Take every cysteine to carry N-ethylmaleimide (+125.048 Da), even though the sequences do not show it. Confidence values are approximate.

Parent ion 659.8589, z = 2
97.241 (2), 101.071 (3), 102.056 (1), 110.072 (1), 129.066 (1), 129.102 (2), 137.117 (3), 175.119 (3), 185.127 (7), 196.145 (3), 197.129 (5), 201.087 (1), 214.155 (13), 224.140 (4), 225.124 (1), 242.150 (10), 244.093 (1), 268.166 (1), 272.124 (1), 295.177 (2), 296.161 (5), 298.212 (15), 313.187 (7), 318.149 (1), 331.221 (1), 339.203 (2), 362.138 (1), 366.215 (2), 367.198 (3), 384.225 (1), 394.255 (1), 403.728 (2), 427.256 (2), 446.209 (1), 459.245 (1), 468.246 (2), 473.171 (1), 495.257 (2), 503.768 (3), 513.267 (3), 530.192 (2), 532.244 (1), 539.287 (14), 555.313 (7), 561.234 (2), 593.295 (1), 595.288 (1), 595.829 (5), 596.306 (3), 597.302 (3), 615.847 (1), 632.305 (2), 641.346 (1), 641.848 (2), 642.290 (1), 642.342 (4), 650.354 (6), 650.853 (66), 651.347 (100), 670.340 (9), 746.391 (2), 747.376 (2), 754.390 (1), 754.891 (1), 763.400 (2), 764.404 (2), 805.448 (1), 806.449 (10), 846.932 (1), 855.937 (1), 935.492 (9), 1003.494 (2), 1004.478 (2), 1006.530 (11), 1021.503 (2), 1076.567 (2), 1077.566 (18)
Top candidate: QLAAEK(+8)DQEIR(+10), 99%
Mods: a heavy SILAC label on K6 and a heavy SILAC label on R11
Calculated monoisotopic mass: 1317.7007 Da
Precursor error: +1.9 ppm
Bonds covered: 10 of 10
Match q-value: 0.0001
From protein: Electron transfer flavoprotein-ubiquinone oxidoreductase (Etf-QO, Q7JWF1)
Protein positions: 78-88
Species: Drosophila melanogaster
Measured neutral mass: 1317.703 Da
Order taken from the database: none
What each peak is: {"101.07": "a1", "102.06": "imm E", "185.13": "y1", "201.09": "int(AE)", "214.16": "a2", "224.14": "b2-H2O", "225.12": "b2-NH3", "242.15": "b2", "244.09": "int(DQ)", "272.12": "int(AAE)", "295.18": "b3-H2O", "296.16": "b3-NH3", "298.21": "y2", "313.19": "b3", "366.22": "b4-H2O", "367.20": "b4-NH3", "384.23": "b4", "403.73": "y6++", "427.26": "y3", "459.25": "y7-H2O++", "468.25": "y7++", "495.26": "b5-H2O", "503.77": "y8++", "513.27": "b5", "539.29": "y9++", "555.31": "y4", "595.83": "y10++", "650.85": "p-H2O++", "651.35": "p-NH3++", "670.34": "y5", "746.39": "b7-H2O", "747.38": "b7-NH3", "764.40": "b7", "806.45": "y6", "935.49": "y7", "1003.49": "b9-H2O", "1004.48": "b9-NH3", "1006.53": "y8", "1021.50": "b9", "1077.57": "y9"}

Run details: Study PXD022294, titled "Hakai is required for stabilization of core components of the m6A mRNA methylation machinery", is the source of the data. Species sampled: Drosophila melanogaster. Sample details: strain: S2R+; material: cells; silac mix: Hakai knockdown (heavy) vs lacZ control knockdown (light), forward. Protease for the digest: trypsin. Acquisition: HCD on Q Exactive Plus.